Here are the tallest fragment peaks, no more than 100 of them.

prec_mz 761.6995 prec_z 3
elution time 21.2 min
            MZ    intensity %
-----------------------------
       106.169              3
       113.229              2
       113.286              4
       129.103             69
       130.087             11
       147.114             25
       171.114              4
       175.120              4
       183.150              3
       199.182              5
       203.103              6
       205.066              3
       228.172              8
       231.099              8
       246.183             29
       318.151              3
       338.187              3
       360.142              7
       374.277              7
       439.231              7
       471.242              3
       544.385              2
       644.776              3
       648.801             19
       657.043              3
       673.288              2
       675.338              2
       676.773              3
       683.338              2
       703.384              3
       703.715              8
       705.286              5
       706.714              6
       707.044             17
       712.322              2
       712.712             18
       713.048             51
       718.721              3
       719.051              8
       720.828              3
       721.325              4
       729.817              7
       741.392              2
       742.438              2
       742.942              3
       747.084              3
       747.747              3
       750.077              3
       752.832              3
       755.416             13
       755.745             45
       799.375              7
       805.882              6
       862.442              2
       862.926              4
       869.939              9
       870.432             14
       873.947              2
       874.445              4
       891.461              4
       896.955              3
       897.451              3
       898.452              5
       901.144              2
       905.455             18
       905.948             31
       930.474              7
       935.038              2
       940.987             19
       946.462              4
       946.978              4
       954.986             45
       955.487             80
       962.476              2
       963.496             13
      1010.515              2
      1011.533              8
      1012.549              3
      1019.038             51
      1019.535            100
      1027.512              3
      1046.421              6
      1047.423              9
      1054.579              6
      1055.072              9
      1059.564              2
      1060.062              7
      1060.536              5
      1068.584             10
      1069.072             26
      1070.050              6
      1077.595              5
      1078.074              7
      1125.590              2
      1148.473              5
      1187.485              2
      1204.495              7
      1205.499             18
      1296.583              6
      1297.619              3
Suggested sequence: TEELSLNMGPQHPSM[+15.9949]HGVFR
Estimated confidence: toss-up
Alternatives: TEELSLNM[+15.9949]GPQHPSMHGVFR, long shot
These differ only in where the modification sits.
Peak labels (first sequence): b2+ at 231.10 | y17-CH4SO++ at 930.47 | b3+ at 360.14 | y14++ at 805.88 | a2+ at 203.10 | y1+ at 175.12 | y8+ at 946.46 | y17++ at 962.48 | y12++ at 683.34
Likely interfering peptide: AGGERAQEVLNQAREEAVKVK/3 at m/z 761.42, with y1+ at 147.11 | y2+ at 246.18 | y3+ at 374.28 | y5+ at 544.39 | b8+ at 799.38 | b10+ at 1011.53

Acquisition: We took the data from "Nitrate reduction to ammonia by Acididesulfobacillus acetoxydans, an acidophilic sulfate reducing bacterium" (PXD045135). The sample was obtained from Acididesulfobacillus acetoxydans. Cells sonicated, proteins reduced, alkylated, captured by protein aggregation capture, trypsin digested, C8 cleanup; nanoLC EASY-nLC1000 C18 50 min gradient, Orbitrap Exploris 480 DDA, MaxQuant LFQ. Recorded for this sample: strain: DSM 29876; material: cells; medium: anoxic basal medium with glycerol and yeast extract; time: mid-exponential phase; treatment: sulfate as electron acceptor (20 mM sulfate). Digestion was done with trypsin. Acquired on Orbitrap Exploris 480 with HCD.